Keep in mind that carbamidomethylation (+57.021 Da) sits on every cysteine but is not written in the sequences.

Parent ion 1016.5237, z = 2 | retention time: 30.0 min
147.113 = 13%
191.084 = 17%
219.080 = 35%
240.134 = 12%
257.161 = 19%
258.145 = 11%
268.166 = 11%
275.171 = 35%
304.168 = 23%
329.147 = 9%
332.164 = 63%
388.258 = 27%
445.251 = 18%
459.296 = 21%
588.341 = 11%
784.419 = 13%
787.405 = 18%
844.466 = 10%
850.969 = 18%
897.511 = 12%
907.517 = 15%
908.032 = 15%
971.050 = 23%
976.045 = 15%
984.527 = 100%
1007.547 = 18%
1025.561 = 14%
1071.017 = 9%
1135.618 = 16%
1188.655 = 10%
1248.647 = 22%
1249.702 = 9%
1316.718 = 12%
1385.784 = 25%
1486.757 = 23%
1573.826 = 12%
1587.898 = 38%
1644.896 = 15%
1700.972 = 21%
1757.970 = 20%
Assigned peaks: 147.113: y1 | 191.084: a2 | 219.080: b2 | 257.161: y2-H2O | 258.145: y2-NH3 | 268.166: b3-CH4SO | 275.171: y2 | 304.168: a3 | 329.147: int. QEA | 332.164: b3 | 388.258: y3 | 445.251: b4 | 459.296: y4 | 588.341: y5 | 784.419: b7 | 787.405: b13²⁺ | 844.466: y7 | 850.969: y14²⁺ | 907.517: y15²⁺ | 1007.547: b9-H2O | 1025.561: b9 | 1248.647: y10 | 1486.757: y12
Peptide call: M(ox)AIITTHLQYQQEAIQK
Probability: 99%
Molecular formula: C89H146N24O28S
Monoisotopic mass: 2031.0459 Da
Error: -6.4 ppm
Bonds covered: 12 of 16
Protein match: BLOC-1-related complex subunit 7 (BORCS7, Q96B45)
Position in protein: 73-89

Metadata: Biological source: Homo sapiens. The enzyme used for digestion was trypsin. Peptides were fragmented with HCD.